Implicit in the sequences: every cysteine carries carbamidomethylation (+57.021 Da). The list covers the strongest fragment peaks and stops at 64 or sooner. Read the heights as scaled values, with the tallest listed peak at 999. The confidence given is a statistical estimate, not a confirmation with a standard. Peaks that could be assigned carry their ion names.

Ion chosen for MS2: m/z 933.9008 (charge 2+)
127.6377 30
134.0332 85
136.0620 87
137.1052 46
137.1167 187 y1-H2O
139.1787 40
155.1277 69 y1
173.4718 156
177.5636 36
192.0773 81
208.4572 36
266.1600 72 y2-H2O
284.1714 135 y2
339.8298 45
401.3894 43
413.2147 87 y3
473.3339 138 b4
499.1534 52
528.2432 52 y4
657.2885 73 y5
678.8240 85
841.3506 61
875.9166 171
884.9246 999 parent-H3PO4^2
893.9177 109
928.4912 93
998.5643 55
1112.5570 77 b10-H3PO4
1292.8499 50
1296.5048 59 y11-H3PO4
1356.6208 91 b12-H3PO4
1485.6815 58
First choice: AVK[Label:13C(6)15N(2)]R[Label:13C(6)15N(4)]PNEDS[Phospho]DEDEEK[Label:13C(6)15N(2)]
Confidence: 99%
Alternatives: n/a
Chemical formula: C52[13C]18H114N13[15N]8O35P
Monoisotopic mass: 1865.7890 Da
Intensity explained: 59%
Bonds covered: 6 of 14
Protein: Cleavage stimulation factor subunit 3 (CSTF3, Q12996)
Protein positions: 683-697

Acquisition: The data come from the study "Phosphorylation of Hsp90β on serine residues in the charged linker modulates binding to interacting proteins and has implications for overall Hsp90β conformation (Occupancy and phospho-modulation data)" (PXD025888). The material is from Homo sapiens. These spectra were measured on Orbitrap Fusion.